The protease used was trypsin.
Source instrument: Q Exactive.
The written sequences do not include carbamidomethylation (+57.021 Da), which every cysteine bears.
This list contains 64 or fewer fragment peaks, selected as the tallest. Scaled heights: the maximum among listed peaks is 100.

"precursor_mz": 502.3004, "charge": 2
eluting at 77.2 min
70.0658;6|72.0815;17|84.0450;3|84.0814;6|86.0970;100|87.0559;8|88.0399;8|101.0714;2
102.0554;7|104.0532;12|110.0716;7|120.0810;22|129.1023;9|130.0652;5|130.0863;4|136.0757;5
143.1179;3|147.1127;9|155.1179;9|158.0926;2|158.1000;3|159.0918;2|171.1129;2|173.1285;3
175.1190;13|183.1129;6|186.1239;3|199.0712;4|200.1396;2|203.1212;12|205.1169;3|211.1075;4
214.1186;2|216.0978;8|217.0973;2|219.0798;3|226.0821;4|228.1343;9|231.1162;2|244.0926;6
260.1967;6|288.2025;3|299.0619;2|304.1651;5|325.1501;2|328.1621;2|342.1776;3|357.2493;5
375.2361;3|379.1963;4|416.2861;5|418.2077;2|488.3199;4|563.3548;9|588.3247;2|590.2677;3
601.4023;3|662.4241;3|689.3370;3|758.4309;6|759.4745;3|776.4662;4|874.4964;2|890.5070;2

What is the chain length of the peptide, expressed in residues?
9 amino acid residues.

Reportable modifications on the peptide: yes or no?
No, none.

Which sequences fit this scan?
INNVFGVIK
Reliability: 99%

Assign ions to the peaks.
- y1, 147.1127
- y2, 260.1967
- y4, 416.2861
- y5, 563.3548
- y6, 662.4241
- y7, 776.4662
- y8, 890.5070
- b2, 228.1343
- b3, 342.1776
- y1-H2O, 129.1023
- y1-NH3, 130.0863
- b2-NH3, 211.1075
- b3-NH3, 325.1501
- a2, 200.1396
- internal-NV-CO, 186.1239
- internal-NV, 214.1186
- internal-VFG, 304.1651
- internal-NNV, 328.1621
- internal-NVFG, 418.2077
- Imm-V, 72.0815
- Imm-K-NH3, 84.0814
- Imm-L/I, 86.0970
- Imm-N, 87.0559
- Imm-F, 120.0810
Further peaks fit a co-eluting peptide: MDGTILSIR [z=2] - y1 175.1190, y2 288.2025, y3 375.2361, y4 488.3199, y5 601.4023, y7 759.4745, y8 874.4964